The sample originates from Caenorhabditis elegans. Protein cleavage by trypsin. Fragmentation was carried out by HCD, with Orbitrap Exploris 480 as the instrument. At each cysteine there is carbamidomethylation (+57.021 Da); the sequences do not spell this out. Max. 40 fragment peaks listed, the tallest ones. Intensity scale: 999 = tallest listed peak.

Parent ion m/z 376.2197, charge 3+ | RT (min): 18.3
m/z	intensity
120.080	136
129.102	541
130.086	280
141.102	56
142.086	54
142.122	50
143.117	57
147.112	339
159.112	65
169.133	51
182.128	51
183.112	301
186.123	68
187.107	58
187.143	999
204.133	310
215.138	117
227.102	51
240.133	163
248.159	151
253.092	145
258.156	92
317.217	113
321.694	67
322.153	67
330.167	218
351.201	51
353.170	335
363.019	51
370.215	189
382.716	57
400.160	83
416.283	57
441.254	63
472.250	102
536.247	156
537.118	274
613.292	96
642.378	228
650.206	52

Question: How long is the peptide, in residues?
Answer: Number of residues: 10.

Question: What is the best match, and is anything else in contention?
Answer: QVEKPEVLGK
Confidence: near certain, 99%

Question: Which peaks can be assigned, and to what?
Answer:
129.102  y1-H2O
130.086  y1-NH3
147.112  y1
159.112  y3²⁺
186.123  y2-H2O
187.107  y2-NH3
204.133  y2
317.217  y3
321.694  y6²⁺
370.215  prec-H2O³⁺
416.283  y4
441.254  y8-H2O²⁺
642.378  y6